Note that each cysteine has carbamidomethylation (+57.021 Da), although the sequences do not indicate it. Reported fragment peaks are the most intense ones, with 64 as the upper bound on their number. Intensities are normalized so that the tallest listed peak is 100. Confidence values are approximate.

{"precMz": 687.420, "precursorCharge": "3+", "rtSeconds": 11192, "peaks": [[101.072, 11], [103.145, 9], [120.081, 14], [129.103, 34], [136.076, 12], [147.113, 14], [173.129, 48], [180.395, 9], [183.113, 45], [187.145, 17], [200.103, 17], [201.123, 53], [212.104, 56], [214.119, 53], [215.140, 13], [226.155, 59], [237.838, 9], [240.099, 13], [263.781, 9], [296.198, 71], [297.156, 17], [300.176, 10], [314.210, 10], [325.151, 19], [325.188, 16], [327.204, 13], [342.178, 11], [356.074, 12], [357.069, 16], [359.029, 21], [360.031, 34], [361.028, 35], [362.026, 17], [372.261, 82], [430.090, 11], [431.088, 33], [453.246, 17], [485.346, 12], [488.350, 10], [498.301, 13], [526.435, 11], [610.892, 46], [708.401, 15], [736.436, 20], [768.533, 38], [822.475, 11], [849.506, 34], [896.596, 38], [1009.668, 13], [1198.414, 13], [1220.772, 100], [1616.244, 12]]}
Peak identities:
ion	m/z
y1	147.11
y3	372.26
y4	485.35
y7	768.53
y8	896.60
y9	1009.67
y11	1220.77
y11²⁺	610.89
b2	201.12
b3	314.21
y1-H2O	129.10
b2-H2O	183.11
b3-H2O	296.20
b9-H2O	822.48
a2	173.13
internal TI-CO	187.15
internal QA	200.10
internal PN	212.10
internal GGV	214.12
internal TI	215.14
internal PK	226.16
internal LPN	325.19
internal GGVL	327.20
internal PNIQ	453.25
imm Q	101.07
Ranking: {"VTIAQ(+0.98)GGVLPNIQAVLLPKK": "70%", "VTIAQGGVLPNIQAVLLPKK selected as M+1": "20%"}
Observed mass: 2059.238 Da

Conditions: The sample originates from Homo sapiens. Experimental condition: material: peripheral blood mononuclear cells; treatment: inflammatory stimulation plus dexamethasone; extract: nuclear proteins; method: Q Exactive LC-MS/MS. Acquired with HCD fragmentation.